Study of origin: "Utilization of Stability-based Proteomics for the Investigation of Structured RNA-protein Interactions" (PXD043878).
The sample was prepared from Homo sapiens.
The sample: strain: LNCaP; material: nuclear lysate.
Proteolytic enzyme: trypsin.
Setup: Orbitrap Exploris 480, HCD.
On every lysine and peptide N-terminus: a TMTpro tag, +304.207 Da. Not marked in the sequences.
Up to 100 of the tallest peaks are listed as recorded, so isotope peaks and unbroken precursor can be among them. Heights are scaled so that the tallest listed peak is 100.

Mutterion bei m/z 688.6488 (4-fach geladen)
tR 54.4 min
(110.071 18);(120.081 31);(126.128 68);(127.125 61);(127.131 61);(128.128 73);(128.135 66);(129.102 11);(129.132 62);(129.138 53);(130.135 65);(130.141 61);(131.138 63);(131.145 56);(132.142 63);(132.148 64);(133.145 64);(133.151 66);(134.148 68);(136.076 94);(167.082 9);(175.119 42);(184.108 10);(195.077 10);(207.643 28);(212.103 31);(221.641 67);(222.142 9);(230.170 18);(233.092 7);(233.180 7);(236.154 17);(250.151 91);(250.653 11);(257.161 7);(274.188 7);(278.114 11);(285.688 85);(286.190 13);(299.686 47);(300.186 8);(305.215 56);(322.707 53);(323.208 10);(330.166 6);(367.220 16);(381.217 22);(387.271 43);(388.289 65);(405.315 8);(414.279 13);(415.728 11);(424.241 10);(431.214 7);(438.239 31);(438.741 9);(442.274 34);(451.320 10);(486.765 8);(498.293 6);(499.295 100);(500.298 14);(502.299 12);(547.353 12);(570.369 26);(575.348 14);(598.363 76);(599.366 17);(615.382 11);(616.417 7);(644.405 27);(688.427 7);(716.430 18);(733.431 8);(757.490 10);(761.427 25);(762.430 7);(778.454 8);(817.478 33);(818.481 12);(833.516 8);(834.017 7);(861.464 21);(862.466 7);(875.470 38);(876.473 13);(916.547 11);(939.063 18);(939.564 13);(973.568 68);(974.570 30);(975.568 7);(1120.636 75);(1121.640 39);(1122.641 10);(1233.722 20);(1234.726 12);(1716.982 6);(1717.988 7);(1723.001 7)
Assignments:
110.071 → immonium H
120.081 → immonium F
126.128 → reporter ion
127.125 → reporter ion
127.131 → reporter ion
128.128 → reporter ion
128.135 → reporter ion
129.132 → reporter ion
129.138 → reporter ion
130.135 → reporter ion
130.141 → reporter ion
131.138 → reporter ion
131.145 → reporter ion
132.142 → reporter ion
132.148 → reporter ion
133.145 → reporter ion
133.151 → reporter ion
134.148 → reporter ion
136.076 → immonium Y
175.119 → y1
184.108 → NP-CO internal
212.103 → NP internal
221.641 → b1^2
222.142 → b1^2 isotope
250.151 → b2^2
250.653 → b2^2 isotope
257.161 → y2-NH3
274.188 → y2
278.114 → YN internal
299.686 → b3^2
300.186 → b3^2 isotope
305.215 → whole tag
330.166 → TLD internal
381.217 → b4^2
387.271 → y3
414.279 → a1
431.214 → TTLD internal
438.239 → b5^2
438.741 → b5^2 isotope
442.274 → b1
486.765 → b6^2
499.295 → b2
500.298 → b2 isotope
502.299 → y4
547.353 → NK internal
570.369 → a3
598.363 → b3
599.366 → b3 isotope
615.382 → y5
644.405 → PNK internal
716.430 → y6
733.431 → a4
757.490 → PNKI internal
761.427 → b4
762.430 → b4 isotope
817.478 → y7
818.481 → y7 isotope
833.516 → y12^2
834.017 → y12^2 isotope
875.470 → b5
876.473 → b5 isotope
916.547 → y8
939.063 → y14^2
939.564 → y14^2 isotope
973.568 → y9
974.570 → y9 isotope
975.568 → y9 2nd isotope
1120.636 → y10
1121.640 → y10 isotope
1122.641 → y10 2nd isotope
1233.722 → y11
1234.726 → y11 isotope
Call: HGVYNPNKIFGVTTLDIVR
ID confidence: 99%
Next best: none close
Modifications: only the fixed ones
Chemical formula: C114[13C]14H205N29[15N]4O33
Error: -2.5 ppm
Bonds covered: 18 of 18
From protein: Malate dehydrogenase, mitochondrial (MDH2, P40926)
Neutral mass: 2750.566 Da
Order taken from the database: none